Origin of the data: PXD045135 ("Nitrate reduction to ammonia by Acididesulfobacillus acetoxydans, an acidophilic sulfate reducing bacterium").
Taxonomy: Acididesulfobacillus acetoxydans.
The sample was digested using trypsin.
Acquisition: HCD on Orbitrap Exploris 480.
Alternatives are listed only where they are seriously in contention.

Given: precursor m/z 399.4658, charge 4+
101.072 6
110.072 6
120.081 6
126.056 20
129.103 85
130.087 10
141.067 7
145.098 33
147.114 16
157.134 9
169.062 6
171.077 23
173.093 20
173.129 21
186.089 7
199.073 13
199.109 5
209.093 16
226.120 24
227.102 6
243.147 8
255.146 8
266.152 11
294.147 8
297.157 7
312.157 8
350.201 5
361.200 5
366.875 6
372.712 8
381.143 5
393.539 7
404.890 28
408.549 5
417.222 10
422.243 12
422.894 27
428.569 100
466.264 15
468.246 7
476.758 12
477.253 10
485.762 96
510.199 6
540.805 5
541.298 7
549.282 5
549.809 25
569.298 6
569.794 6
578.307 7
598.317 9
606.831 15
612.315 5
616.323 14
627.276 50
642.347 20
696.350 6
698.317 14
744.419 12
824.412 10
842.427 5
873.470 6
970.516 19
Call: [Glu->pyro-Glu]-ESLANKPEKGHFQK (0.65)
Measured neutral mass: 1593.834 Da
Identified fragments:
101.072 6 immonium Q
110.072 6 immonium H
120.081 6 immonium F
126.056 20 ?
129.103 85 y1-H2O+
130.087 10 y1-NH3+
141.067 7 ?
145.098 33 ?
147.114 16 y1+
157.134 9 ?
169.062 6 ?
171.077 23 a2+
173.093 20 ?
173.129 21 ?
186.089 7 int. AN
199.073 13 b2+
199.109 5 int. PE-CO
209.093 16 int. PE-H2O
226.120 24 ?
227.102 6 int. PE
243.147 8 int. NK
255.146 8 ?
266.152 11 ?
294.147 8 b3-H2O+
297.157 7 ?
312.157 8 b3+
350.201 5 ?
361.200 5 ?
366.875 6 y9+++
372.712 8 y6++
381.143 5 ?
393.539 7 ?
404.890 28 y10+++
408.549 5 ?
417.222 10 ?
422.243 12 y3+
422.894 27 ?
428.569 100 y11+++
466.264 15 y12+++
468.246 7 ?
476.758 12 y8-H2O++
477.253 10 y8-NH3++
485.762 96 y8++
510.199 6 ?
540.805 5 y9-H2O++
541.298 7 y9-NH3++
549.282 5 int. PEKGH
549.809 25 y9++
569.298 6 ?
569.794 6 ?
578.307 7 b11-H2O++
598.317 9 y10-NH3++
606.831 15 y10++
612.315 5 ?
616.323 14 y5+
627.276 50 ?
642.347 20 y11++
696.350 6 int. PEKGHF
698.317 14 ?
744.419 12 y6+
824.412 10 ?
842.427 5 ?
873.470 6 y7+
970.516 19 y8+